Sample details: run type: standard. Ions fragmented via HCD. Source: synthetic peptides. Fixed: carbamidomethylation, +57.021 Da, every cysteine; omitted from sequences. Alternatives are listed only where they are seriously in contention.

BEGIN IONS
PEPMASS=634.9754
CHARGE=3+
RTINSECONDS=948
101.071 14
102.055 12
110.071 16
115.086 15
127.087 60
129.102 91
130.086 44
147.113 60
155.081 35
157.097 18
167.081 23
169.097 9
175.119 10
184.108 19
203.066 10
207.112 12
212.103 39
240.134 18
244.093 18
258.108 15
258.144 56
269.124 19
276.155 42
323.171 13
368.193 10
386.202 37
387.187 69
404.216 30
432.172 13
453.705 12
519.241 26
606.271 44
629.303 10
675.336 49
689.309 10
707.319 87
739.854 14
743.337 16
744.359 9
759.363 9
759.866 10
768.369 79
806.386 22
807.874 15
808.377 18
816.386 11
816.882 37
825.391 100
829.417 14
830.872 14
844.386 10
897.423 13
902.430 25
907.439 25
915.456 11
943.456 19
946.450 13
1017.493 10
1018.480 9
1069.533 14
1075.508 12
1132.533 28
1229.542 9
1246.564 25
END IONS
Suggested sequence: VGPNGESRAQTVTSDQEK
ID confidence: 99%
Calculated monoisotopic mass: 1901.9079 Da
Mass error: -1.9 ppm
Residues whose order the peaks leave open: S7-Q10
Marked peaks:
Imm-Q 101.071
Imm-E 102.055
GP-CO internal 127.087
a2 129.102
y1-NH3 130.086
y1 147.113
GP internal 155.081
b2 157.097
PN-CO internal 184.108
SD internal 203.066
PN internal 212.103
DQ internal 244.093
QE internal 258.108
y2-H2O 258.144
GPN internal 269.124
y2 276.155
b4 368.193
y3-H2O 386.202
y3-NH3 387.187
y3 404.216
TSDQ internal 432.172
y4 519.241
y5 606.271
p-NH3(3+) 629.303
y12(2+) 675.336
y6-H2O 689.309
y6 707.319
y13(2+) 739.854
y14-H2O(2+) 759.363
y14-H2O(2+) isotope 759.866
y14(2+) 768.369
y7 806.386
y15-H2O(2+) 816.386
y15-NH3(2+) 816.882
y15(2+) 825.391
y17(2+) 902.430
y8 907.439
y9-H2O 1017.493